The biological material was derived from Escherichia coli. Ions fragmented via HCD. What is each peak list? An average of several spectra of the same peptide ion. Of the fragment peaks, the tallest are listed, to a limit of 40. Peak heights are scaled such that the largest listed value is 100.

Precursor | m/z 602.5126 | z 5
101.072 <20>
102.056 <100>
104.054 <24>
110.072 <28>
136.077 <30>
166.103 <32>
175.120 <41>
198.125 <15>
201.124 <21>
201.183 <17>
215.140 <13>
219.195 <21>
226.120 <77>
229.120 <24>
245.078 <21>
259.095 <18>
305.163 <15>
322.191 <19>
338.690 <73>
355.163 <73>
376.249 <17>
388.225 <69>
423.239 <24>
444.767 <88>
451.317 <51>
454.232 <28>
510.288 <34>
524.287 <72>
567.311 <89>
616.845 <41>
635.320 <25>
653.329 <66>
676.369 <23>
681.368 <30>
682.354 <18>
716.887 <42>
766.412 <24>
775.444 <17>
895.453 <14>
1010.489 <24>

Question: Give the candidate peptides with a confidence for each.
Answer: [+304.2054]-AHYVLMNVEAPQEVIDELETTFR [very strong, 99%]

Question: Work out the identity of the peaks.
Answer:
102.056 → E immonium
567.311 → b7++
444.767 → b5++
226.120 → PQ internal
338.690 → b3++
355.163 → PQE internal
524.287 → y4+
388.225 → b4++
653.329 → y5+
716.887 → b10++
616.845 → b8++
175.120 → y1+
510.288 → b6++
136.077 → Y immonium
681.368 → b9++
110.072 → H immonium
454.232 → PQEV internal
635.320 → y5-H2O+
423.239 → y3+
766.412 → y6+
1010.489 → y8+
229.120 → VE internal
104.054 → M immonium
676.369 → b3+
245.078 → DE internal
201.124 → VE-CO internal
101.072 → Q immonium
322.191 → y2+
682.354 → PQEVID internal
775.444 → b4+
376.249 → b1+
198.125 → PQ-CO internal
305.163 → y2-NH3+
895.453 → y7+

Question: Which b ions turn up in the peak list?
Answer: b1, b3, b4, b5, b6, b7, b8, b9 and b10.